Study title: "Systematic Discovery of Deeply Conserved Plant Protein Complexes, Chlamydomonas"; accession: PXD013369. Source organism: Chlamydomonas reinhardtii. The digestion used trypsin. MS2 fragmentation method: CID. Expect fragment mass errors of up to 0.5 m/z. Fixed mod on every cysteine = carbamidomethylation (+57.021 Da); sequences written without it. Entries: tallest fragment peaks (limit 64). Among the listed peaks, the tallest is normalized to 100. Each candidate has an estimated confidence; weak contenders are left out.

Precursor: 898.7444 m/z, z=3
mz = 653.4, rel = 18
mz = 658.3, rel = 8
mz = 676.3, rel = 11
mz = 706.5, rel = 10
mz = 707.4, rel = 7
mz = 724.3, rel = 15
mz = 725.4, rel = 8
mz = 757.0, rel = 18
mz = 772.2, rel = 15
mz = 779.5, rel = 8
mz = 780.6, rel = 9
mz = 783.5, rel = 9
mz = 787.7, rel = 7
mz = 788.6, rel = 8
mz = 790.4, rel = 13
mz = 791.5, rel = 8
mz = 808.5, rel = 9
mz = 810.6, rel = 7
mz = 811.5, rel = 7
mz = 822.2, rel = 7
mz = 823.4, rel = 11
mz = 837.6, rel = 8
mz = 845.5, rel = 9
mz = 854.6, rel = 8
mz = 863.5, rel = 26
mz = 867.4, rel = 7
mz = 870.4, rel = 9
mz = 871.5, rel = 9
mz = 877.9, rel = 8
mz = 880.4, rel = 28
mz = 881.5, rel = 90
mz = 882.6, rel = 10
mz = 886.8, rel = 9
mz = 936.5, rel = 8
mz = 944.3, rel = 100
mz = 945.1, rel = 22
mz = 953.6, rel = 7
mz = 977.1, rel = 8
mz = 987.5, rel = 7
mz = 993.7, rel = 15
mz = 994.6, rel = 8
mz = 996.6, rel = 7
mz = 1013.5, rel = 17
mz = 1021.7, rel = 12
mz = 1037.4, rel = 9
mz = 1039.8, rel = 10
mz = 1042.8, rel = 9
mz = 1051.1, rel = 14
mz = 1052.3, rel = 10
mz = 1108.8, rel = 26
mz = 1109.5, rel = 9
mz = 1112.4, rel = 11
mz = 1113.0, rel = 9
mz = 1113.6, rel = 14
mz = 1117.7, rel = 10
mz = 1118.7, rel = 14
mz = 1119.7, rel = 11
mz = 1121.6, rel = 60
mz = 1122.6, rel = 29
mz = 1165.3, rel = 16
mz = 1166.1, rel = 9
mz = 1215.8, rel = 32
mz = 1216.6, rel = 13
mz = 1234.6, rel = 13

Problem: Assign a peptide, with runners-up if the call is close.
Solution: TYTLDDVPDDDKYTGGDVAPFFSR (99%)

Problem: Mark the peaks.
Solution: 653.4 (y5) | 724.3 (y6) | 725.4 (y6 isotope) | 780.6 (y14^2+) | 790.4 (b7-H2O) | 791.5 (b7-H2O isotope) | 808.5 (b7) | 822.2 (b14^2+) | 823.4 (y7) | 936.5 (b17^2+) | 944.3 (y17^2+) | 993.7 (y18^2+) | 1021.7 (b19^2+) | 1051.1 (y19^2+) | 1108.8 (y20^2+) | 1165.3 (y21^2+) | 1215.8 (y22^2+)

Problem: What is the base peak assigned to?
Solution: The peak at m/z 944.3 is the ion y17^2+, which here means the last 17 residues (PDDDKYTGGDVAPFFSR), charge 2+.